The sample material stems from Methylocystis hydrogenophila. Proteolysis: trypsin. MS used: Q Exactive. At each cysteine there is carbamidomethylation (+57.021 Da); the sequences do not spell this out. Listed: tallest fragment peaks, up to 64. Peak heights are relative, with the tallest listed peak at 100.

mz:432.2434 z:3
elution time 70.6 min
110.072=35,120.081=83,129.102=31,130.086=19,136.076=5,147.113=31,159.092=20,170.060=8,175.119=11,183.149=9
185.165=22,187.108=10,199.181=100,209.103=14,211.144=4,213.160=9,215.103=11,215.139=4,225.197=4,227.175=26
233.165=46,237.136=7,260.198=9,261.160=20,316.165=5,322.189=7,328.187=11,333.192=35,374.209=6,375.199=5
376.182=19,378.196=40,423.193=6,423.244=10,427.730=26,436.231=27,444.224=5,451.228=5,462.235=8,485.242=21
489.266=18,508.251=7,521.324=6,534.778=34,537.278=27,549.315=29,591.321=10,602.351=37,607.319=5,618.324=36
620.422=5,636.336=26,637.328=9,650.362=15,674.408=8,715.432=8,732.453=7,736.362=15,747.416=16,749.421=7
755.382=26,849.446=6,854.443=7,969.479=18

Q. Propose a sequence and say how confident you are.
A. LLVDVHGVEWK (99%)

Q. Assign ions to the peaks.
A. 147.113 is y1 | 333.192 is y2 | 462.235 is y3 | 618.324 is y5 | 755.382 is y6 | 378.196 is y6++ | 427.730 is y7++ | 969.479 is y8 | 485.242 is y8++ | 534.778 is y9++ | 591.321 is y10++ | 227.175 is b2 | 129.102 is y1-H2O | 130.086 is y1-NH3 | 316.165 is y2-NH3 | 444.224 is y3-H2O | 199.181 is a2 | 185.165 is internal-LV-CO | 187.108 is internal-VD-CO | 213.160 is internal-LV | 215.103 is internal-VD | 237.136 is internal-VH | 328.187 is internal-LVD | 451.228 is internal-VDVH | 110.072 is H immonium | 159.092 is W immonium

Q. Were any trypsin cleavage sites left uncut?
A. It has none.

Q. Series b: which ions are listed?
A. b2.

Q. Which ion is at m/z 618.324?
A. The annotation at m/z 618.324 is y5, which stands for the last 5 residues (GVEWK), charge 1+.

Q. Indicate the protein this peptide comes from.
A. Alpha-1,4 glucan phosphorylase (F7D13_08605, A0ABX6EH41, Methylocystis rosea), residues 386 to 396 (not unique: other genes encoding it, 1).